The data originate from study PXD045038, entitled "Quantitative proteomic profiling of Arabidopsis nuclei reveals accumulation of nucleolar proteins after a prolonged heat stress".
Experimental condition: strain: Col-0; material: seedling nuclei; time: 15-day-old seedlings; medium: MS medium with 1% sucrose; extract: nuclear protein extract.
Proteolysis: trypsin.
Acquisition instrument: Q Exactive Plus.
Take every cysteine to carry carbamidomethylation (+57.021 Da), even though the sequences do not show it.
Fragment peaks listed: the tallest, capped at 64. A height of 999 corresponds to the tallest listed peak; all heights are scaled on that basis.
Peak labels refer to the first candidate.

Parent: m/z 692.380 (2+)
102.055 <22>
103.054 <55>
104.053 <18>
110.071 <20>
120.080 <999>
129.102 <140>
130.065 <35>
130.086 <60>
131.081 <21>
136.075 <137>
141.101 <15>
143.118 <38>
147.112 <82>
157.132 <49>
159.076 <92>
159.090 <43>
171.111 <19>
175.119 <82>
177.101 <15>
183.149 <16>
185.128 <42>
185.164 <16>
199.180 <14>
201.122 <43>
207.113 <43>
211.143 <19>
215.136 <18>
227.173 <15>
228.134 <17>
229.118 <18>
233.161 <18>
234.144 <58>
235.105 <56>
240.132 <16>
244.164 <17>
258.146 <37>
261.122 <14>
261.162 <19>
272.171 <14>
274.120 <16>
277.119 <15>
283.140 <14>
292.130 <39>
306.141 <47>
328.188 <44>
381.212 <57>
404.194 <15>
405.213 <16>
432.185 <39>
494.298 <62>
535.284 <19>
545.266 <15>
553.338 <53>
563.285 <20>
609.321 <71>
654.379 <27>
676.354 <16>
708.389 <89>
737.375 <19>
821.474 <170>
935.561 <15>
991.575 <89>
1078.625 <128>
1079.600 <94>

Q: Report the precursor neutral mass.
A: It comes to 1382.745 Da, via (m/z − 1.00728) × 2.

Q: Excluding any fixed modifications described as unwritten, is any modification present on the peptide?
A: No, none.

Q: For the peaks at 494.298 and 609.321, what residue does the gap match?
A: They sit 115.023 apart, and that matches aspartate (D) (residue mass 115.027).

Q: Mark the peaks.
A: y1 at 147.11; y2 at 234.14; y3 at 381.21; y4 at 494.30; y5 at 609.32; y6 at 708.39; y7 at 821.47; y9 at 991.58; y10 at 1078.63; b2 at 159.08; b3 at 306.14; b6 at 563.29; b7 at 676.35; y1-H2O at 129.10; y1-NH3 at 130.09; b5-H2O at 432.19; b6-H2O at 545.27; a2 at 131.08; a6 at 535.28; internal GI-CO at 143.12; internal GI at 171.11; internal IL-CO at 199.18; internal DL-CO at 201.12; internal FS-CO at 207.11; internal IL at 227.17; internal DL at 229.12; internal FS at 235.11; internal SGI-H2O at 240.13; internal SGI at 258.15; internal GFS-H2O at 274.12; internal GFS at 292.13; internal FSGI at 405.21; F immonium at 120.08

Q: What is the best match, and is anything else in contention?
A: TGFSGILVDLFSK (99%)

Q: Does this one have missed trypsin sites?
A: Count: 0.

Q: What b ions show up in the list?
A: b2, b3, b6 and b7.

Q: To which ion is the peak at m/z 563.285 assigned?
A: m/z 563.285 is due to b6, that is, the first 6 residues (TGFSGI), charge 1+.

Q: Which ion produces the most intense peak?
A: The ion observed at m/z 120.080 is F immonium. It represents the immonium ion of phenylalanine.